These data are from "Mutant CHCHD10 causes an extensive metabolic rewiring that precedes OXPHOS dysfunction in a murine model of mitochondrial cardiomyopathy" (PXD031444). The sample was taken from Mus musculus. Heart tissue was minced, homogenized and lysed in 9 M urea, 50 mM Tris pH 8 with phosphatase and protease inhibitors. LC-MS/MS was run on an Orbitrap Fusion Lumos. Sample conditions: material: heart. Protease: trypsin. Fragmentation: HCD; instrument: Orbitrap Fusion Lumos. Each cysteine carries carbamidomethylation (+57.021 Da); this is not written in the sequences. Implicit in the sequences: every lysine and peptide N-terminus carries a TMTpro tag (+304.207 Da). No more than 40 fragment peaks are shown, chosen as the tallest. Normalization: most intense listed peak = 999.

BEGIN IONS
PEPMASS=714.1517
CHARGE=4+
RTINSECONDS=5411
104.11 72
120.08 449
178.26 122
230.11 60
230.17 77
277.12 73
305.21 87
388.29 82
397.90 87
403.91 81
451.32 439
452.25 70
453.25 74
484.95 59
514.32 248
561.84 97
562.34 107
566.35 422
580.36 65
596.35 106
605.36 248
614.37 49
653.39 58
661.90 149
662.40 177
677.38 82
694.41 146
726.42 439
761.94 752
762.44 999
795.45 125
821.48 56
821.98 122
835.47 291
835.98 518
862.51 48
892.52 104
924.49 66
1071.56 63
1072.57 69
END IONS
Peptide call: EKAANSLEAFIFETQDK
P(correct): 0.99
Modified residues: only the fixed ones
Elemental formula: C110[13C]21H208N24[15N]6O39
Theoretical neutral mass: 2852.5742 Da
Precursor error: +1.2 ppm
Bond coverage: 12 of 16
Source protein: Hypoxia up-regulated protein 1 (Hyou1, Q9JKR6)
Position in protein: 737-753
Neutral mass: 2852.578 Da
What each peak is: 120.08 = Imm-F | 230.11 = internal TQ | 277.12 = internal FE | 305.21 = intact tag | 451.32 = y1 | 561.84 = b5 2+ | 562.34 = b5 2+ M+1 | 566.35 = y2 | 596.35 = b6-H2O 2+ | 605.36 = b6 2+ | 661.90 = b7 2+ | 662.40 = b7 2+ M+1 | 677.38 = y3-NH3 | 694.41 = y3 | 726.42 = b8 2+ | 761.94 = b9 2+ | 762.44 = b9 2+ M+1 | 795.45 = y4 | 835.47 = b10 2+ | 835.98 = b10 2+ M+1 | 924.49 = y5 | 1071.56 = y6 | 1072.57 = y6 M+1